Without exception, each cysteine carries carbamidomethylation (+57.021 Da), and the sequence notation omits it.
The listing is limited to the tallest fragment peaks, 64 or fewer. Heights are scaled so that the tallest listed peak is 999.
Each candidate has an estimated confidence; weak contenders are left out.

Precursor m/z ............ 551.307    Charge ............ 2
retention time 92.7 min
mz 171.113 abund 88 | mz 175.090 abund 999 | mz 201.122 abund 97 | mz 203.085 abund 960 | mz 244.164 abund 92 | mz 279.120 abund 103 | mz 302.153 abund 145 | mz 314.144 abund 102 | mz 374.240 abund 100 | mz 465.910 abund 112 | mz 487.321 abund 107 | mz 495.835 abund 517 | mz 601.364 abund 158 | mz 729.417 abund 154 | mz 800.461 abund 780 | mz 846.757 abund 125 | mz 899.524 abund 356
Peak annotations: 374.240 is y3 +NIK | 487.321 is y4 +L | 601.364 is y5 +N | 729.417 is y6 +Q | 800.461 is y7 +A | 899.524 is y8 +V | 203.085 is b2 +MA | 302.153 is b3 +V | 175.090 is a2 | 171.113 is int. AV | 314.144 is int. AQN
Ranked matches:
1. MAVAQNLNIK - 99%
Theoretical neutral mass: 1100.6012 Da
Share of listed intensity explained: 79%
Cleavages seen: 6 of 9
Measured neutral mass: 1100.599 Da
Stretches of unproven order: M1-A2, N8-K10

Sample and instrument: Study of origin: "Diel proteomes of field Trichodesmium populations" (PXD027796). The proteins had been digested by trypsin. Run on Q Exactive HF.